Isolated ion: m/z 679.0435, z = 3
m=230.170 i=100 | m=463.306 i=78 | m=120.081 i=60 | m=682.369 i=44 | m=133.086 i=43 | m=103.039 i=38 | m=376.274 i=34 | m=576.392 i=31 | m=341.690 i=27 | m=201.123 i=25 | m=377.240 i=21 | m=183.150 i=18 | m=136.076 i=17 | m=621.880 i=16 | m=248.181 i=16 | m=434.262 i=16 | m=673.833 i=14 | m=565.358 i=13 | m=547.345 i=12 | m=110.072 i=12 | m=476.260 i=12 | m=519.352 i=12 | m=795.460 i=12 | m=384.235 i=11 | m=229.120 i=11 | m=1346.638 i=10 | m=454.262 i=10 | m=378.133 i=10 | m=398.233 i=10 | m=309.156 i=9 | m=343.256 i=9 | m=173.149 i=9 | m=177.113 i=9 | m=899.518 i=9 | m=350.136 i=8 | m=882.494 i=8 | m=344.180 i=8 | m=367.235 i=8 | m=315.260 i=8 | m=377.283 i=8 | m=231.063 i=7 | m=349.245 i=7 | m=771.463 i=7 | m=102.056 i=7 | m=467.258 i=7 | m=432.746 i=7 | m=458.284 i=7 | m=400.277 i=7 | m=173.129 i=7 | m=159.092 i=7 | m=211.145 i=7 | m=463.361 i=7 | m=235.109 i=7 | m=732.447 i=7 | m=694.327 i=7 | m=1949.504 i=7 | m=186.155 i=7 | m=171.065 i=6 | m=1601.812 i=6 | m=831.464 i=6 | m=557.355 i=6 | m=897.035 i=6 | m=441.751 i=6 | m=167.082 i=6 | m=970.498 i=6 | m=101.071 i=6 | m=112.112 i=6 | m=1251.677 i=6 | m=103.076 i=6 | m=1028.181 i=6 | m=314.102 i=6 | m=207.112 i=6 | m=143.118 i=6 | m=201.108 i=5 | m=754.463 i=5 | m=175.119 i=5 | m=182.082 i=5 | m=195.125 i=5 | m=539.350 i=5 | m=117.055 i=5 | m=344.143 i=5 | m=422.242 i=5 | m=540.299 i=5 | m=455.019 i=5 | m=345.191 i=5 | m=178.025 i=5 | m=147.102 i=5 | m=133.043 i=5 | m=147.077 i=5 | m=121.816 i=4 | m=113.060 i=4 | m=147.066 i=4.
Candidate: (+229.16)-HSLDISSFDDLISK(+229.16) (99%)
Modified residues: a TMT 6/10/11-plex tag on the N-terminus and a TMT 6/10/11-plex tag on K14
Elemental formula: C85[13C]8H149N19[15N]2O29
Calculated mass: 2034.1039 Da
Error: +2.3 ppm
Share of listed intensity explained: 45%
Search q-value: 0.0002
Measured neutral mass: 2034.109 Da
Cleavage: one end was not made by the enzyme
Peak identities: 230.170 whole tag | 463.306 y(2)+ | 120.081 imm. F | 682.369 b(4)+ | 376.274 y(1)+ | 576.392 y(3)+ | 341.690 b(4)++ | 673.833 b(10)++ | 110.072 imm. H | 476.260 b(7)-H2O++ | 795.460 b(5)+ | 1346.638 b(10)+ | 454.262 b(2)+ | 378.133 int. FDD | 398.233 b(5)++ | 350.136 int. SFD | 882.494 b(6)+ | 367.235 b(1)+ | 432.746 b(6)-H2O++ | 441.751 b(6)++ | 539.350 a(3)+

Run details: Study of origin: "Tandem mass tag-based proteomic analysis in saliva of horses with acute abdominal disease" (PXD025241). Organism(s): Equus caballus. Saliva collected by Salivette; acetone precipitation, DTT reduction, iodoacetamide alkylation, trypsin digestion, TMT 6-plex labelling with pooled internal standard; nano-LC (UltiMate 3000 RSLCnano) with Q Exactive Plus MS/MS. Recorded for this sample: material: saliva; mixed conditions: acute abdominal disease and healthy horses with pooled internal standard. Proteins were subjected to digestion with trypsin. Measurements were performed with Q Exactive Plus as the instrument.